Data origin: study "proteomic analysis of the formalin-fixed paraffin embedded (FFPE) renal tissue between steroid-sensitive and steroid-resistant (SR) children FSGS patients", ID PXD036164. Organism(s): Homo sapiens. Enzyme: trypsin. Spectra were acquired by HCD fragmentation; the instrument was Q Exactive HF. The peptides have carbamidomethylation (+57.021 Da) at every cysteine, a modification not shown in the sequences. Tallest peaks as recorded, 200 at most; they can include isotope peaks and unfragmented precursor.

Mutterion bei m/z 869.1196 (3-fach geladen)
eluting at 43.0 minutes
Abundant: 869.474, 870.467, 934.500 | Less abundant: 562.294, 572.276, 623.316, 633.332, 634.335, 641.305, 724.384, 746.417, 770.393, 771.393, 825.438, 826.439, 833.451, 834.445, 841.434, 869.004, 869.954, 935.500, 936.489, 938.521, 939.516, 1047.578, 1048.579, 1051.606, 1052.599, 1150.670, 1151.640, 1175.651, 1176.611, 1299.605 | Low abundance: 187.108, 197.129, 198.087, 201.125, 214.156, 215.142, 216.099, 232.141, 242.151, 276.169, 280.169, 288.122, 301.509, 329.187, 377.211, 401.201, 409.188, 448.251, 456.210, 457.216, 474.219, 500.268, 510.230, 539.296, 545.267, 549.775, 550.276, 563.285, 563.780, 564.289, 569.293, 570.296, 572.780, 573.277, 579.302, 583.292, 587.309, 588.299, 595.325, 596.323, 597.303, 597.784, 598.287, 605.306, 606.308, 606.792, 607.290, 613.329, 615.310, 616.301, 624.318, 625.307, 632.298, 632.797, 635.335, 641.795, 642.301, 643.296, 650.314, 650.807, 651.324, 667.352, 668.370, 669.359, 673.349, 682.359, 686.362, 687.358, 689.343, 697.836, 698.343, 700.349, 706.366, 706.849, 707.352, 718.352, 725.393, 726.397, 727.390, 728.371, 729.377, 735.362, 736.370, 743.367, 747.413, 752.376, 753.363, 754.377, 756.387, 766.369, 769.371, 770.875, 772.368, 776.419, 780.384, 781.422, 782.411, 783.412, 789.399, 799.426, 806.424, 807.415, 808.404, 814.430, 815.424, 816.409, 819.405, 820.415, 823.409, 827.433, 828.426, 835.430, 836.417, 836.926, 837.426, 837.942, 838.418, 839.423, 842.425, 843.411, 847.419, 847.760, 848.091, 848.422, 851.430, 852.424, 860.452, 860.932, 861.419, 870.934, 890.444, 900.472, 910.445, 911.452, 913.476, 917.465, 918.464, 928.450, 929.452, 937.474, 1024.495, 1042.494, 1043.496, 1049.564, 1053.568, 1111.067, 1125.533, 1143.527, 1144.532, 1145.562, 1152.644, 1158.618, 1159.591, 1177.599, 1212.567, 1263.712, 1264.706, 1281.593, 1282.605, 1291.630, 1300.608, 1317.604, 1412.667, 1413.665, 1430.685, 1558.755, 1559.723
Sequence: AAEHTIFASNTSSLQITSIANATTR (confidence 0.99)
Modifications: none; Precursor mass error: +8.7 ppm; Bond coverage: 19 of 24; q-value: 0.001; Protein: Hydroxyacyl-coenzyme A dehydrogenase, mitochondrial (HADH, Q16836); Position in protein: 138-162; Protein's organism: Homo sapiens; Neutral mass: 2604.337 Da; Specificity: one end was not made by the enzyme
Annotation: y2 +TR at 276.169, y3 +T at 377.211, y4 +A at 448.251, y5 +N at 562.294, y6 +A at 633.332, y7 +I at 746.417, y8 +S at 833.451, y9 +T at 934.500, y10 +I at 1047.578, y11 +Q at 1175.651, y15 2+ at 782.411, b4 at 409.188, b5 +T at 510.230, b6 +I at 623.316, b7 +F at 770.393, b8 +A at 841.434, b9 +S at 928.450, b10 +N at 1042.494, b11 +T at 1143.527, b11 2+ at 572.276, b13 +SS at 1317.604, b14 +L at 1430.685, b15 +Q at 1558.755, b16 2+ +I at 836.417, y5-NH3 at 545.267, y6-NH3 at 616.301, y8-H2O at 815.424, y8-NH3 at 816.409, y9-NH3 at 917.465, y11-NH3 at 1158.618, b6-H2O at 605.306, b7-H2O at 752.376, b8-H2O at 823.409, b9-H2O at 910.445, b10-H2O at 1024.495, b11-H2O at 1125.533, b12-H2O at 1212.567, b12-H2O 2+ at 606.792, b13-H2O at 1299.605, b14-H2O at 1412.667, b14-H2O 2+ at 706.849, b15-H2O 2+ at 770.875, internal NT-H2O at 198.087, internal SL at 201.125, internal LQ-CO at 214.156, internal NT at 216.099, internal LQ at 242.151, b11 2+ 13C at 572.780, b11 2+ 13C2 at 573.277, b6-H2O 13C at 606.308, b12-H2O 2+ 13C at 607.290, b6 13C at 624.318, y6 13C at 634.335, y6 13C2 at 635.335, b7 13C at 771.393, b9-H2O 13C at 911.452, y9-NH3 13C at 918.464, b9 13C at 929.452, y9 13C at 935.500, b10 13C at 1043.496, y10 13C at 1048.579, b11 13C at 1144.532, b13-H2O 13C at 1300.608, b14-H2O 13C at 1413.665